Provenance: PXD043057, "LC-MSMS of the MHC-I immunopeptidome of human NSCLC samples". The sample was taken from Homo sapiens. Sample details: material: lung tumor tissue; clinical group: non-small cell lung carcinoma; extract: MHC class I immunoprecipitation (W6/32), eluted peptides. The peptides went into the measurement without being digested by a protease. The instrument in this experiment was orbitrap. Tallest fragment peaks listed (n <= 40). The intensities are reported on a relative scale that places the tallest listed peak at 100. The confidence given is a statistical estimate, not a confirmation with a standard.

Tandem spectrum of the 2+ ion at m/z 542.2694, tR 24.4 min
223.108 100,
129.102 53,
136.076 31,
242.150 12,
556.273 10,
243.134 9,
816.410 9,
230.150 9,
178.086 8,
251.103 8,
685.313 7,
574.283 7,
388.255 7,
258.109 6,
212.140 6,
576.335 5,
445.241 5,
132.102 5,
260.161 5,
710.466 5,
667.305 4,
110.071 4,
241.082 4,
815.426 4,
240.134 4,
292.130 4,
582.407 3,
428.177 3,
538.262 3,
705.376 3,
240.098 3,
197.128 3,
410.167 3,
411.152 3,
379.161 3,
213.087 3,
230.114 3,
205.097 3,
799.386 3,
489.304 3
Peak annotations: y1 +L at 132.102, y2 +Q at 260.161, y3 +K at 388.255, y4 +T at 489.304, y5 +S at 576.335, y6 +E at 705.376, b2 +SY at 251.103, b3 +Q at 379.161, y2-18 at 242.150, y2-17 at 243.134, y7-18 at 815.426, y7-17 at 816.410, a2 at 223.108, int(TK-18) at 212.140, int(QE-28) at 230.114, int(TK) at 230.150, int(QE-18) at 240.098, int(QE) at 258.109, int(YQ) at 292.130, int(STKQ) at 445.241, immonium Y at 136.076
Best candidate: SYQESTKQL, 0.99
Molecular formula: C46H74N12O18
Monoisotopic mass: 1082.5244 Da
Share of listed intensity explained: 64%
Backbone bonds with an ion: 7 of 8
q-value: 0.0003
Observed mass: 1082.524 Da
Residues whose order the peaks leave open: S1-Y2